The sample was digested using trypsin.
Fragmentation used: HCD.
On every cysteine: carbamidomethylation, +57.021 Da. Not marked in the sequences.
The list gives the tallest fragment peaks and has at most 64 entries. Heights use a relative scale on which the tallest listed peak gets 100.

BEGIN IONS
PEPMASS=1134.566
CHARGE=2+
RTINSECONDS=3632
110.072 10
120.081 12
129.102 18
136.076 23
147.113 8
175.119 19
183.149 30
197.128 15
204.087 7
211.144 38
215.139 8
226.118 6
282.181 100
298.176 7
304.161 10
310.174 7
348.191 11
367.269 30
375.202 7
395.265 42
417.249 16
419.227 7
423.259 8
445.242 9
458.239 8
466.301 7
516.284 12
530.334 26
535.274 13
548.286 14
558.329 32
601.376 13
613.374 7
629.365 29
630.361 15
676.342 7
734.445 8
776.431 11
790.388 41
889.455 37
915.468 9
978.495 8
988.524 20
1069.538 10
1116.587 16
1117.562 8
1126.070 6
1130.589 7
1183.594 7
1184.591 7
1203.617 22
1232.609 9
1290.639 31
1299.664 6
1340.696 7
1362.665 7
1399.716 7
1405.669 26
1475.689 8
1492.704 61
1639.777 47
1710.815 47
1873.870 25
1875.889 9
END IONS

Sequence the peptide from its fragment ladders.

For the precursor at m/z 1134.566 in charge state 2+, the neutral mass is 2267.117 Da.

Reading the y ions from the C-terminus, with water plus a proton (19.018) as the start:
y1 175.119: +156.101 = R
y2 304.161: +129.042 = E
y3 417.249: +113.088 = L/I
y4 548.286: +131.037 = M
y5 676.342: +128.056 = Q
y6 790.388: +114.046 = N
y7 889.455: +99.067 = V
y8 988.524: +99.069 = V
y9 1116.587: +128.063 = Q
y10 1203.617: +87.030 = S
y11 1290.639: +87.022 = S
y12 1405.669: +115.030 = possibly D
y13 1492.704: +87.035 = S
y14 1639.777: +147.073 = F
y15 1710.815: +71.038 = A
y16 1873.870: +163.055 = Y
From: last y ion; to: whole peptide (MH+); difference: 394.25 = residues left unassigned

Reading from the N-terminal end, the b series starts at a proton (1.007):
b2 211.144: +210.137 = a gap that fits L/I + P (order open)
b3 282.181: +71.037 = A
b4 395.265: +113.084 = L/I
b5 558.329: +163.064 = Y
b6 629.365: +71.036 = A
b7 776.431: +147.066 = F
b9 978.495: +202.064 = a gap that fits A + M, or D + S (order open)

Partial sequence: [gap 210.137]ALYAFS[gap 115.030]SSQVVNQMLER. L = Leu or Ile.

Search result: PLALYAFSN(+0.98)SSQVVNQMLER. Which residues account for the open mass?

PL weighs 210.137, for the gap of 210.137.
N(+0.98) weighs 115.027, for the gap of 115.030.
Total: 2267.126 Da calculated, 2267.117 Da from the precursor.

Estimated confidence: very strong, 99%
Peak annotations:
| m/z | ion |
|---|---|
| 120.081 | imm. F |
| 136.076 | imm. Y |
| 175.119 | y1 |
| 183.149 | a2 |
| 211.144 | b2 |
| 282.181 | b3 |
| 304.161 | y2 |
| 348.191 | internal ALY |
| 367.269 | a4 |
| 395.265 | b4 |
| 417.249 | y3 |
| 419.227 | internal ALYA |
| 530.334 | a5 |
| 548.286 | y4 |
| 558.329 | b5 |
| 629.365 | b6 |
| 676.342 | y5 |
| 776.431 | b7 |
| 790.388 | y6 |
| 889.455 | y7 |
| 978.495 | b9 |
| 988.524 | y8 |
| 1116.587 | y9 |
| 1126.070 | precursor-NH3²⁺ |
| 1203.617 | y10 |
| 1290.639 | y11 |
| 1362.665 | b13-NH3 |
| 1405.669 | y12 |
| 1475.689 | y13-NH3 |
| 1492.704 | y13 |
| 1639.777 | y14 |
| 1710.815 | y15 |
| 1873.870 | y16 |